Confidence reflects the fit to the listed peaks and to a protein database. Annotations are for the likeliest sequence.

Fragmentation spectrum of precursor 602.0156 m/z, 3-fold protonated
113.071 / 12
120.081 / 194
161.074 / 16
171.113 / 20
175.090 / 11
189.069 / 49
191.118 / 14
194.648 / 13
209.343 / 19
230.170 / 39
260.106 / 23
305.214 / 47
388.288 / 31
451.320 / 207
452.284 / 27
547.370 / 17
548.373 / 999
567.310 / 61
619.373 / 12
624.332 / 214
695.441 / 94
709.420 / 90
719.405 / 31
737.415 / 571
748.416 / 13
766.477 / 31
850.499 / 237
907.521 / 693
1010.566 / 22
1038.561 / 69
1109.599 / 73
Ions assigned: y1 451.320; y2 548.373; y3 695.441; y4 766.477; y9^2+ 619.373; b1 452.284; b2 567.310; b3 624.332; b4 737.415; b5 850.499; b6 907.521; b7 1038.561; b8 1109.599; b4-H2O 719.405; a4 709.420; a7 1010.566; internal-GM-CO 161.074; internal-GI 171.113; internal-GM 189.069; internal-GMA 260.106; Imm-F 120.081; whole tag 305.214
Putative IDs:
  [TMTpro]-FDGILGMAFPK[TMTpro], 0.99
Modifications: a TMTpro tag on the N-terminus and a TMTpro tag on K11
Elemental formula: C73[13C]14H136N14[15N]4O20S
Calculated monoisotopic mass: 1803.0250 Da
Mass error: -0.0 ppm
Bonds covered: 10 of 10
Protein match: Cathepsin D (CTSD, A0A9F2WB21)
Observed mass: 1803.025 Da
Order taken from the database: none

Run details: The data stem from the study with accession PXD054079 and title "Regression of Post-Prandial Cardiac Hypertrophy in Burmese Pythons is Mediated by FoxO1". Species: Python bivittatus. The study asks how post-prandial cardiac hypertrophy in Burmese pythons regresses during fasting after a meal. Python ventricular tissue from several feeding timepoints (2 pythons per timepoint, 2 preparations per ventricle) was profiled by TMT-based proteomics alongside transcriptomics, and FoxO1 function was tested in cultured cardiomyocytes treated with post-fed python plasma. Sample conditions: material: heart ventricle tissue; mixed: pooled feeding timepoints (TMT multiplex). Protease: trypsin. Run on Q Exactive HF-X. The peak lists were processed by MaxQuant, which moves fragments of known charge to their 1+ m/z.